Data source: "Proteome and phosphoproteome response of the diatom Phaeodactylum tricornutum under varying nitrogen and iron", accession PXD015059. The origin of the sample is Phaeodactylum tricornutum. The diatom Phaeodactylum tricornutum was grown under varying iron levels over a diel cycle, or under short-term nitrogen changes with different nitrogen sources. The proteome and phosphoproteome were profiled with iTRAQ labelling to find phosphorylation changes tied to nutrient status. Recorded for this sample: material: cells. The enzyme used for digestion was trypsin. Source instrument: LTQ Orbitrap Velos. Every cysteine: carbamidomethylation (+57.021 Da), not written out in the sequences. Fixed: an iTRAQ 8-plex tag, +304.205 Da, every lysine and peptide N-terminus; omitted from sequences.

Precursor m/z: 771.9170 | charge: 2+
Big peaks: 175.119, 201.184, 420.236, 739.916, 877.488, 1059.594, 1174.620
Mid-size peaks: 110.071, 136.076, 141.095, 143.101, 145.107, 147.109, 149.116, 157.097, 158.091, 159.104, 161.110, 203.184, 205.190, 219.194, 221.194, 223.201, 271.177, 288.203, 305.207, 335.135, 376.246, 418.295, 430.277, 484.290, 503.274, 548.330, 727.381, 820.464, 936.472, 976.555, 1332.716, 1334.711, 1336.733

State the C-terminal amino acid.
R, arginine.

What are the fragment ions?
{"175.119": "y(1) +R", "288.203": "y(2) +L", "430.277": "y(4) +AA", "820.464": "y(7) +YNL", "877.488": "y(8) +G", "976.555": "y(9) +V", "420.236": "b(1) +D", "158.091": "y(1)-NH3", "271.177": "y(2)-NH3", "1059.594": "y(10)-CH4SO", "503.274": "b(2)-CH4SO", "936.472": "b(6)-CH4SO", "739.916": "prec-CH4SO++", "335.135": "int. GYN", "136.076": "immonium Y"}

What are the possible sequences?
  DM[+15.9949]VGYNLAALR | almost certain

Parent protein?
Uncharacterized protein (PTTT1_LOCUS27147, A0A8J9TNY0), residues 27 to 37.

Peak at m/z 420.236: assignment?
The peak at m/z 420.236 belongs to b(1), i.e. the first residue (D), charge 1+.